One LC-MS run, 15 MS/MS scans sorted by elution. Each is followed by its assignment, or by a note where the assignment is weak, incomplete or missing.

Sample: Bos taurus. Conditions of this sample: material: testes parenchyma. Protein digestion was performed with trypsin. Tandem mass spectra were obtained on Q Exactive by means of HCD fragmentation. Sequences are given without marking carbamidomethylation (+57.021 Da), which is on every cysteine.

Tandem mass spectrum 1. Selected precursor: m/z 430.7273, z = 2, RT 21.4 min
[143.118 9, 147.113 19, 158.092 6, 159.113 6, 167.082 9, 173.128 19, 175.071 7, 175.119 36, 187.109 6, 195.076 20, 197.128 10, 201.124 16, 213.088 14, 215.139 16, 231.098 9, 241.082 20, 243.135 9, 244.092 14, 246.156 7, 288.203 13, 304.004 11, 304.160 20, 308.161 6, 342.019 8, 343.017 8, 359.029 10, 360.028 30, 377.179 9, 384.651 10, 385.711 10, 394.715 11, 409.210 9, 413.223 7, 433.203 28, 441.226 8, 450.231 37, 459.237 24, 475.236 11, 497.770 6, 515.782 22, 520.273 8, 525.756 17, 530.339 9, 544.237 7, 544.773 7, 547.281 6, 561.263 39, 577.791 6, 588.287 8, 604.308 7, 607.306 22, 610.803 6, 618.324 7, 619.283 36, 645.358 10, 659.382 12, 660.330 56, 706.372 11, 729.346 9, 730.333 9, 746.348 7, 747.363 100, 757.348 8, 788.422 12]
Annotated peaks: 173.13 -> a_2, 201.12 -> b_2, 304.16 -> y_2, 433.20 -> y_3, 544.24 -> y_4-NH3, 561.26 -> y_4, 660.33 -> y_5, 729.35 -> y_6-H2O, 730.33 -> y_6-NH3, 747.36 -> y_6
Best candidate: ISVQERE - 90%
Taxon: Bos taurus
Observed mass: 859.440 Da
Residues whose order the peaks leave open: R6-E7

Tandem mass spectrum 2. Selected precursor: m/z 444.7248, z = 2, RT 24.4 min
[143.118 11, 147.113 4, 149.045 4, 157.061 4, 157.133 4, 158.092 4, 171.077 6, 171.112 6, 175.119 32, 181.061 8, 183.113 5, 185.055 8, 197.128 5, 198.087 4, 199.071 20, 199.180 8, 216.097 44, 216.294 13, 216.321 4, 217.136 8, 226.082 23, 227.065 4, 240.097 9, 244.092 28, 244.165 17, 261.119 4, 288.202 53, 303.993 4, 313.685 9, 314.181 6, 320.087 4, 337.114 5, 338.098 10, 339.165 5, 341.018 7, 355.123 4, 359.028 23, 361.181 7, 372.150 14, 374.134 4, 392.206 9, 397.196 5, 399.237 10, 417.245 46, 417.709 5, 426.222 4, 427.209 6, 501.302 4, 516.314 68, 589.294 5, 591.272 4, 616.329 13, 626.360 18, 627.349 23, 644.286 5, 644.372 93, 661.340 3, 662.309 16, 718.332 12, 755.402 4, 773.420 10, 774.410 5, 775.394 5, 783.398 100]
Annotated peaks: 158.09 -> y_1-NH3, 175.12 -> y_1, 227.07 -> b_2-H2O, 288.20 -> y_2, 313.69 -> y_5-H2O²⁺, 399.24 -> y_3-H2O, 417.25 -> y_3, 626.36 -> y_5-H2O, 627.35 -> y_5-NH3, 644.37 -> y_5, 755.40 -> y_6-H2O, 773.42 -> y_6
Best candidate: DEVQELR - 75%
Observed mass: 887.435 Da

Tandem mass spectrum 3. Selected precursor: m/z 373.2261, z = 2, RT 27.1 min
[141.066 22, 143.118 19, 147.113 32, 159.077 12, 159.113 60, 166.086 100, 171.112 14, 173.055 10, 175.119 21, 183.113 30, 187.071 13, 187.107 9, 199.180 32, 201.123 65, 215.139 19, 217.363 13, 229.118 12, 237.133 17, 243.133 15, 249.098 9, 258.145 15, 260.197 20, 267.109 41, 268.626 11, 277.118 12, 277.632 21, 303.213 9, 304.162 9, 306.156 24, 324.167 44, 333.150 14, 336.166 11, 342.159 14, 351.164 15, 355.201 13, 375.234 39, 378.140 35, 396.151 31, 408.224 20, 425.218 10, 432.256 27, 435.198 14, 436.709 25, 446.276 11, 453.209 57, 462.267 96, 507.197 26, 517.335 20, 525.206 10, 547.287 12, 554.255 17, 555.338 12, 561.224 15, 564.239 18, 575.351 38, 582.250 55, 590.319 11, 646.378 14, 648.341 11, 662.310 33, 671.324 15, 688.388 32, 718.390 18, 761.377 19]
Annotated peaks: 143.12 -> a_2, 147.11 -> y_1, 171.11 -> b_2, 258.15 -> b_3, 646.38 -> y_6
Best candidate: VASVLEK - 25%; alternatively VETGVLK - 15%
Observed mass: 744.438 Da

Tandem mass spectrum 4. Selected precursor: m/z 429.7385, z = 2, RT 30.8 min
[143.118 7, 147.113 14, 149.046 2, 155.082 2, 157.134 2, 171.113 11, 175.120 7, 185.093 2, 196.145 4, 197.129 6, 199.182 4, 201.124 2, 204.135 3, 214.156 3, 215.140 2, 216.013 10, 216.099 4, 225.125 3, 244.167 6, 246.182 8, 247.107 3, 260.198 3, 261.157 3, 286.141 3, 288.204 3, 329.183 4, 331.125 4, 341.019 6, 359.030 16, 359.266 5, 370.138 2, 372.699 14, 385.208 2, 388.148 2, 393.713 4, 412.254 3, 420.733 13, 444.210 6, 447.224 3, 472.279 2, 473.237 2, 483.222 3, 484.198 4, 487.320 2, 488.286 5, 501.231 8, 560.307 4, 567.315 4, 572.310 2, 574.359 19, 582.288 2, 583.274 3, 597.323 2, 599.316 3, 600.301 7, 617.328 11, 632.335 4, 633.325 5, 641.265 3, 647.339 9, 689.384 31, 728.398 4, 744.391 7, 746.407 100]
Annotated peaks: none
Best candidate: no reliable match
Observed mass: 857.462 Da

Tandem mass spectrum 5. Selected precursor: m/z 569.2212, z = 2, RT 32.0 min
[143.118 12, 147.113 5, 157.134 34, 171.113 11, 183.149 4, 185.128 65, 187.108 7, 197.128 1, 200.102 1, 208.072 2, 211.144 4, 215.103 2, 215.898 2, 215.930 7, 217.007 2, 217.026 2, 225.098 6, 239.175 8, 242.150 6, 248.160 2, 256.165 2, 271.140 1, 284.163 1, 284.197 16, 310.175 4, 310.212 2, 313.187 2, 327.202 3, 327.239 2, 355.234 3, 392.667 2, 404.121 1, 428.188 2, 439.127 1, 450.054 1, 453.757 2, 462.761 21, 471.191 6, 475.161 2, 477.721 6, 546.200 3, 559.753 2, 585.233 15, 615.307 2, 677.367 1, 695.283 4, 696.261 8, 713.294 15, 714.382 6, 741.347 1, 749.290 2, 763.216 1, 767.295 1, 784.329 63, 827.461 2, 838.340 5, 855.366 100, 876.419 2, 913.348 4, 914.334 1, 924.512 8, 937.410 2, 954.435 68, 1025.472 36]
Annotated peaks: none
Best candidate: no confident match
Observed mass: 1136.428 Da

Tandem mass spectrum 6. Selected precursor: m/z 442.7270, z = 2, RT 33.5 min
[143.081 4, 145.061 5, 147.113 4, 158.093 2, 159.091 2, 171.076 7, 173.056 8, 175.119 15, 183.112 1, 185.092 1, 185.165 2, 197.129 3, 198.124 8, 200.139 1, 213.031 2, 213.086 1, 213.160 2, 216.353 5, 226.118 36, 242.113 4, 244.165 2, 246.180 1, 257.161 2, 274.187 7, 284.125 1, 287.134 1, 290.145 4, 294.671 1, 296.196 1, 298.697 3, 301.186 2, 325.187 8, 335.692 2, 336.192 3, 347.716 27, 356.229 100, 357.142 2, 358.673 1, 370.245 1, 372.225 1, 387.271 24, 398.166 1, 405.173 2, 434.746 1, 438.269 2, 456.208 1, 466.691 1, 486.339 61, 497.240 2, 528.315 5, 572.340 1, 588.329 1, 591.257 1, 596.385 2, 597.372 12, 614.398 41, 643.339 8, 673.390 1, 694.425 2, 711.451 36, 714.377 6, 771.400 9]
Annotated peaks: none
Best candidate: unassigned
Observed mass: 883.439 Da
Several fragments fit a peptide of similar m/z: GDPQVLVR (2+), giving 173.06 -> b_2, 175.12 -> y_1, 274.19 -> y_2, 387.27 -> y_3, 398.17 -> b_4, 486.34 -> y_4, 614.40 -> y_5, 711.45 -> y_6

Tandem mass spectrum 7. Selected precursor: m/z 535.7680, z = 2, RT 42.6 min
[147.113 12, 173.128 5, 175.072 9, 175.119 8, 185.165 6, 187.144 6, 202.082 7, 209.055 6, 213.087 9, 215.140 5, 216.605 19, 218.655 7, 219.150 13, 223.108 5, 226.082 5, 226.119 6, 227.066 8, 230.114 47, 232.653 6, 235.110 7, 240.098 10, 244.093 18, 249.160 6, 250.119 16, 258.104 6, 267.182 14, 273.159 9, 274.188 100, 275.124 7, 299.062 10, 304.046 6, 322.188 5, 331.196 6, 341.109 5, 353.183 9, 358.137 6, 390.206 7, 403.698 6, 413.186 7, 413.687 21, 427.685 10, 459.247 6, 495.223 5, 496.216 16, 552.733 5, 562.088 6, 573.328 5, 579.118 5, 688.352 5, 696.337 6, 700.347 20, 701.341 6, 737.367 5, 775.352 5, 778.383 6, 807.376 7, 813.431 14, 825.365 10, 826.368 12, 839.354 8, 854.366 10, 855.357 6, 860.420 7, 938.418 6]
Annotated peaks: 175.12 -> y_1, 230.11 -> a_2, 240.10 -> b_2-H2O, 258.10 -> b_2, 353.18 -> b_3-H2O, 390.21 -> y_3, 700.35 -> y_5, 813.43 -> y_6
Best candidate: EQLYFQSR - 55%
Observed mass: 1069.521 Da

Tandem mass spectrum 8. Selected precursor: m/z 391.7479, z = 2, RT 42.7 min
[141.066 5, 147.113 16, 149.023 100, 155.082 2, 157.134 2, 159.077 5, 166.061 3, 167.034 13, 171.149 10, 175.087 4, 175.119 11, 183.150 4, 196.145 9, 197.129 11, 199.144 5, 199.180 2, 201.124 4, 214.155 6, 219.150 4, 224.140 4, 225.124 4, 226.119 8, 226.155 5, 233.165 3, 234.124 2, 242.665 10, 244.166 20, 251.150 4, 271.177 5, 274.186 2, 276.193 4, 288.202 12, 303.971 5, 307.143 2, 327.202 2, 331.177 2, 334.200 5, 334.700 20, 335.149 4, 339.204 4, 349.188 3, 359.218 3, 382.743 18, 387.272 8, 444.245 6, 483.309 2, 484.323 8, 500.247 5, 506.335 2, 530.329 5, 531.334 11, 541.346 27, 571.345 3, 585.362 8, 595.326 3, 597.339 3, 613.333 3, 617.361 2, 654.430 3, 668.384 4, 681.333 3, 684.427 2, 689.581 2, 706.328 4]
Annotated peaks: 175.12 -> y_1, 214.16 -> a_2, 224.14 -> b_2-H2O, 225.12 -> b_2-NH3, 242.67 -> y_4²⁺, 271.18 -> y_5²⁺, 288.20 -> y_2, 382.74 -> prec-H2O²⁺, 387.27 -> y_3, 484.32 -> y_4, 541.35 -> y_5, 654.43 -> y_6
Best candidate: QLGPVLR - 95%
Taxon: Bos taurus
Observed mass: 781.481 Da
Residues whose order the peaks leave open: none

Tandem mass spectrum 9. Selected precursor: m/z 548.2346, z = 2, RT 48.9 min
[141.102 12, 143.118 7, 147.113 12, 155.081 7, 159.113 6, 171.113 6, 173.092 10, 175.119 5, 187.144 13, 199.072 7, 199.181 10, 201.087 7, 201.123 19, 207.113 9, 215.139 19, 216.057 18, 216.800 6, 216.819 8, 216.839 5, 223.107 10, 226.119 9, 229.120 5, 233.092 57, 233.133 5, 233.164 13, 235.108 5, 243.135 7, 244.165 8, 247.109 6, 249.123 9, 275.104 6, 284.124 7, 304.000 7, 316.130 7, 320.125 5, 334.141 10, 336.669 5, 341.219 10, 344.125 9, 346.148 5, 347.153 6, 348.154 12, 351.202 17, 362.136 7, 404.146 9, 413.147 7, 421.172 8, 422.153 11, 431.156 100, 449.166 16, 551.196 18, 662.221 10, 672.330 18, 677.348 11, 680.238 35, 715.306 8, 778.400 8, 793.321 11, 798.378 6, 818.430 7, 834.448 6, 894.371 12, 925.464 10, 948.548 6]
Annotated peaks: none
Best candidate: not identified
Observed mass: 1094.455 Da

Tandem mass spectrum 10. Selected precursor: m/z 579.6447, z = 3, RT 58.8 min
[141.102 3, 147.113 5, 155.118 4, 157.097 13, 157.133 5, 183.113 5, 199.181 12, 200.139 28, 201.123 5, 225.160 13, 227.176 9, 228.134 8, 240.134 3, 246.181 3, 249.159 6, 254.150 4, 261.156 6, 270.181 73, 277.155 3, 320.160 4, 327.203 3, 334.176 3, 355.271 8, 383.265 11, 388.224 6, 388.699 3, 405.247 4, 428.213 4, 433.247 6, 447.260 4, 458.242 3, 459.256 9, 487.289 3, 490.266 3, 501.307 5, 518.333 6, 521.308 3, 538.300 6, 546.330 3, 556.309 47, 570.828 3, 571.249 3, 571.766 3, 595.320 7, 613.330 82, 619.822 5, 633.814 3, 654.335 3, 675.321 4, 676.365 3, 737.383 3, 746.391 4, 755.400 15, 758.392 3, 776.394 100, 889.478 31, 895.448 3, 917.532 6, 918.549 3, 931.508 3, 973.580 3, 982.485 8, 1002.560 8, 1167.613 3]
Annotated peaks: none
Best candidate: no confident match
Observed mass: 1735.912 Da

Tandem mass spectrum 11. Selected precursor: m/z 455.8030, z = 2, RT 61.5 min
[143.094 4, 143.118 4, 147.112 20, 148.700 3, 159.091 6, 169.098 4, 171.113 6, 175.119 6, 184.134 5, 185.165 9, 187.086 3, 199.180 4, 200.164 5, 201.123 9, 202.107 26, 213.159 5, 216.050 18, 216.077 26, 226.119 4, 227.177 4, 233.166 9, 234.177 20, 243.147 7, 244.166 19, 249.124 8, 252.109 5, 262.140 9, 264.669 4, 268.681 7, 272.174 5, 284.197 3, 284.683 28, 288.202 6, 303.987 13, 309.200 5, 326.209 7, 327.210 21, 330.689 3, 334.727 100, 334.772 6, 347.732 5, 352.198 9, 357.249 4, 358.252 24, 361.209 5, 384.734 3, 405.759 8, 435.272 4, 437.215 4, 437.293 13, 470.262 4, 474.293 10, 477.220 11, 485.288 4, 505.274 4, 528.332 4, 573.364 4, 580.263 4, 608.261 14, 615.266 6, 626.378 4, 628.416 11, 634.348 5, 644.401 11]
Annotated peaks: none
Best candidate: unidentified
Observed mass: 909.591 Da

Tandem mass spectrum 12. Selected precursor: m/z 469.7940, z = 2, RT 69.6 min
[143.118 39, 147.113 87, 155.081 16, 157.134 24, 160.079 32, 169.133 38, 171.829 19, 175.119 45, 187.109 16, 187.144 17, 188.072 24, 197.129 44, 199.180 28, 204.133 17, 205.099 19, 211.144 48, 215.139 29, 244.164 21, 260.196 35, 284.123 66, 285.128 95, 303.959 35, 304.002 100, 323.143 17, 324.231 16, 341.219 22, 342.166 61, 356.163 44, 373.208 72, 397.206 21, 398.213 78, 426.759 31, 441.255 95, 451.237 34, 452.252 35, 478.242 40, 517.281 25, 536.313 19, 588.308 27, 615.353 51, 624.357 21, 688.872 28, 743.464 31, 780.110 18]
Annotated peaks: none
Best candidate: no reliable match
Observed mass: 937.573 Da

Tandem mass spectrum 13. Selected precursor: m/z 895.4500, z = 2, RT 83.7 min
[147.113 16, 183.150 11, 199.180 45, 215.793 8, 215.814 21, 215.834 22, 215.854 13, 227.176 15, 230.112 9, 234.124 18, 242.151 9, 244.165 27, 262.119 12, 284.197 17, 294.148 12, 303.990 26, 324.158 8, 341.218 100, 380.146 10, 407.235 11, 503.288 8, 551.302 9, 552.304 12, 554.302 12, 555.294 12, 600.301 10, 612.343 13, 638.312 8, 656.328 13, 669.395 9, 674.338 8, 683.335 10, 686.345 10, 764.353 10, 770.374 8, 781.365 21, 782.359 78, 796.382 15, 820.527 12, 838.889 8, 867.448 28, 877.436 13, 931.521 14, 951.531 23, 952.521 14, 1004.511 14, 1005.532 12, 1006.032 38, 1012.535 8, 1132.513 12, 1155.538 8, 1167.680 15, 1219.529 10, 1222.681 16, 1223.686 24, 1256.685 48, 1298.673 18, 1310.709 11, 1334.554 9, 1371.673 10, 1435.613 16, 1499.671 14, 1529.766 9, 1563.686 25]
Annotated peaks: none
Best candidate: not identified
Observed mass: 1788.885 Da
Several fragments fit a peptide of similar m/z: AASTTELPPEYLTSPLSQQSQLPPK (3+), giving 147.11 -> y_1, 230.11 -> b_3, 244.17 -> y_2, 341.22 -> y_3, 669.40 -> y_6, 674.34 -> b_7, 1222.68 -> y_11

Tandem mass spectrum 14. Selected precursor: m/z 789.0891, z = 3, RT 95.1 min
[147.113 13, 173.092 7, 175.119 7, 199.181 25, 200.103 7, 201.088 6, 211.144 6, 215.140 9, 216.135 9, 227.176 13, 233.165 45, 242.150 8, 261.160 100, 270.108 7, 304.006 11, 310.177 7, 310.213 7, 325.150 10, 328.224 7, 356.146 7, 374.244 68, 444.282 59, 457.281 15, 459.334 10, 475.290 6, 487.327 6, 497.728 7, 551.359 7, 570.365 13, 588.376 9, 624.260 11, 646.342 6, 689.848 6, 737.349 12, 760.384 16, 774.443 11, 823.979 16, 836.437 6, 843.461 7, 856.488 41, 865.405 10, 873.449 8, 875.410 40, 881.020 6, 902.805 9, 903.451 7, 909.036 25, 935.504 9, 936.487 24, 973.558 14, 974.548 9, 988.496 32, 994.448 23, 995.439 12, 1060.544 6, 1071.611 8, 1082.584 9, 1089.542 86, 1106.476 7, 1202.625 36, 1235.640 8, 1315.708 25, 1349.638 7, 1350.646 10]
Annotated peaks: none
Best candidate: unknown
Observed mass: 2364.245 Da
Several fragments fit a peptide of similar m/z: IFLITLDNSDPSLK (2+), giving 147.11 -> y_1, 261.16 -> b_2, 374.24 -> b_3, 444.28 -> y_4, 487.33 -> b_4, 588.38 -> b_5, 646.34 -> y_6, 760.38 -> y_7, 875.41 -> y_8, 988.50 -> y_9, 1089.54 -> y_10, 1202.63 -> y_11, 1315.71 -> y_12

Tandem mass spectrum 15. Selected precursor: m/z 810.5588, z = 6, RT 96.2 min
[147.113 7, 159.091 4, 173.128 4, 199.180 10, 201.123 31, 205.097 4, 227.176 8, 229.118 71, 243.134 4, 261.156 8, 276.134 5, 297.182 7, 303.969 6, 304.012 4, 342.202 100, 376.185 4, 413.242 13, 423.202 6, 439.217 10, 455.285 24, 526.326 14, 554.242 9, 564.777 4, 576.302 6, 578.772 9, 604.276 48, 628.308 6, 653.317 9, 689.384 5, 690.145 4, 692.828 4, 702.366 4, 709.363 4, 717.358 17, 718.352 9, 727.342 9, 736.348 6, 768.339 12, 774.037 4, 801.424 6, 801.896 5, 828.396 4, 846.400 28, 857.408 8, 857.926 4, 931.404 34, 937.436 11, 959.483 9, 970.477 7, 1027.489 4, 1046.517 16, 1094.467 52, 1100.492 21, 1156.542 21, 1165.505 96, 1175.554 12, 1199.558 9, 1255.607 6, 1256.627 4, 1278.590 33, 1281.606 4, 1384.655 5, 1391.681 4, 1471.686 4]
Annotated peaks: none
Best candidate: no reliable match
Observed mass: 4857.309 Da
Several fragments fit a peptide of similar m/z: DLLIAYYDVDYEK (2+), giving 147.11 -> y_1, 229.12 -> b_2, 342.20 -> b_3, 439.22 -> y_3, 455.29 -> b_4, 526.33 -> b_5, 554.24 -> y_4, 653.32 -> y_5, 689.38 -> b_6, 768.34 -> y_6, 931.40 -> y_7, 1094.47 -> y_8, 1165.51 -> y_9, 1278.59 -> y_10, 1391.68 -> y_11